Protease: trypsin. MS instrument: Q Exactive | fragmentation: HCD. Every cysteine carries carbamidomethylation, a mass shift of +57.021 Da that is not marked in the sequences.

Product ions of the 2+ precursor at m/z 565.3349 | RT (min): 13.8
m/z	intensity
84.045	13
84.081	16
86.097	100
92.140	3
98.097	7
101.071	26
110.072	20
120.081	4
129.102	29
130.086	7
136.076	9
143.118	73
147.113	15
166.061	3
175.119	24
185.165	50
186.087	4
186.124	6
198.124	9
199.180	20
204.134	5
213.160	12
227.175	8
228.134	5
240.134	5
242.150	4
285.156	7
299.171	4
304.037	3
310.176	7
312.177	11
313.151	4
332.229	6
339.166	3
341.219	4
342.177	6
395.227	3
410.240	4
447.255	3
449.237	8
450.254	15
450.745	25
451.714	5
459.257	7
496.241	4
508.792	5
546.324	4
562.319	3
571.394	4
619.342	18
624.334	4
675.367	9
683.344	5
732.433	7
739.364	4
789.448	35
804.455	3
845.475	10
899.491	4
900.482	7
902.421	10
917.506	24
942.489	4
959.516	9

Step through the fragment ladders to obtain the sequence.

For the precursor at m/z 565.3349 in charge state 2+, the neutral mass is 1128.655 Da.

y series, reading in from the C-terminus, initial value water plus a proton (19.018):
y1 175.119: +156.101 = R
y2 312.177: +137.058 = H
y3 449.237: +137.060 = H
y4 562.319: +113.082 = L/I
y5 619.342: +57.023 = G
y6 732.433: +113.091 = L/I
y7 789.448: +57.015 = G
y8 917.506: +128.058 = Q
Last y -> MH+ (whole peptide): 212.16 = a gap consistent with L/I + V

b ions read from the N-terminal end; the starting point is a proton (1.007):
b2 213.160: +212.153 = a gap consistent with L/I + V
b3 341.219: +128.059 = Q

That gives {212.153}QGLGLHHR; these steps do not settle the rest. L = Leu or Ile.

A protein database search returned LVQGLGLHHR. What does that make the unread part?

LV accounts for the 212.153 gap (calc. 212.152).
The whole peptide comes to 1128.652 Da, against 1128.655 measured.

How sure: 0.99
Ions assigned: [(175.12, "y1"), (312.18, "y2"), (449.24, "y3"), (562.32, "y4"), (619.34, "y5"), (310.18, "y5^2+"), (732.43, "y6"), (789.45, "y7"), (395.23, "y7^2+"), (917.51, "y8"), (459.26, "y8^2+"), (508.79, "y9^2+"), (213.16, "b2"), (341.22, "b3"), (900.48, "y8-NH3"), (450.75, "y8-NH3^2+"), (185.17, "a2"), (186.09, "internal QG"), (228.13, "internal VQ"), (285.16, "internal VQG"), (299.17, "internal QGL"), (84.05, "Q-NH3 immonium"), (86.10, "L/I immonium"), (101.07, "Q immonium"), (110.07, "H immonium")]
Likely interfering peptide: ILYDKGEYK/2 at m/z 564.80, with y1 147.11, b2 227.18, y4 496.24, y5 624.33, y6 739.36, y7 902.42